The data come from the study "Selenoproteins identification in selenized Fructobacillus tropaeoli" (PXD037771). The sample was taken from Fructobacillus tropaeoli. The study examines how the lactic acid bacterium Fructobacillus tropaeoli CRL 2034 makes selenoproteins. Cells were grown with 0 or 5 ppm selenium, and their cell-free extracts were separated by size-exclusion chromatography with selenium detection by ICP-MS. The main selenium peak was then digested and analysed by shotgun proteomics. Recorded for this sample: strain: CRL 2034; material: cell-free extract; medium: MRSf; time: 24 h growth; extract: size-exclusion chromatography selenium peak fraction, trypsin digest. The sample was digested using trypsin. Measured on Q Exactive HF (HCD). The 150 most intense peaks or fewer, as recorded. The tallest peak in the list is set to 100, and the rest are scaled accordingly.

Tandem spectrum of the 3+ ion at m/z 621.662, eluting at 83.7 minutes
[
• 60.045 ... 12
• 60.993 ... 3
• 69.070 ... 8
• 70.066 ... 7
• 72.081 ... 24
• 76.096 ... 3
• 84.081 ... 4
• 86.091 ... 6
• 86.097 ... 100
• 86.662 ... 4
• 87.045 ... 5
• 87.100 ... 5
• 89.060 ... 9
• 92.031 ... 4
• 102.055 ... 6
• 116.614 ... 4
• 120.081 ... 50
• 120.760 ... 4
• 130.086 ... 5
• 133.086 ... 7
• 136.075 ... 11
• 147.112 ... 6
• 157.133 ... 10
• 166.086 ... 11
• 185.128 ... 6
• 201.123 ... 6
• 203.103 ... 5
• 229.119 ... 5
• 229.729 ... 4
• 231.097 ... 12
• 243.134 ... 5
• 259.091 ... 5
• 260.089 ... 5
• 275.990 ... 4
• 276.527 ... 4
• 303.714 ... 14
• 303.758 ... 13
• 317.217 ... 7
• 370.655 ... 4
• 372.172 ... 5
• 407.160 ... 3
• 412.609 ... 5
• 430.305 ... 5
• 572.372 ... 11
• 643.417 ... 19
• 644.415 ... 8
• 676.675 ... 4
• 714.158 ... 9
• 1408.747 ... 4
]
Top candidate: TEIEEVFSGDIAAAIGLK (very likely)
Chemical formula: C83H135N19O29
Share of listed intensity explained: 68%
Bond coverage: 6 of 17
Explained peaks: S immonium (60.05), V immonium (72.08), K-NH3 immonium (84.08), L/I immonium (86.10), L/I immonium M+1 (87.10), E immonium (102.06), F immonium (120.08), y1-NH3+ (130.09), y1+ (147.11), internal IA-CO (157.13), internal IA (185.13), internal EV-CO (201.12), a2+ (203.10), internal EV (229.12), b2+ (231.10), internal EI (243.13), internal EE (259.09), internal SGD (260.09), y3+ (317.22), internal EIE (372.17), y4+ (430.31), y6+ (572.37), y7+ (643.42), y7+ M+1 (644.42)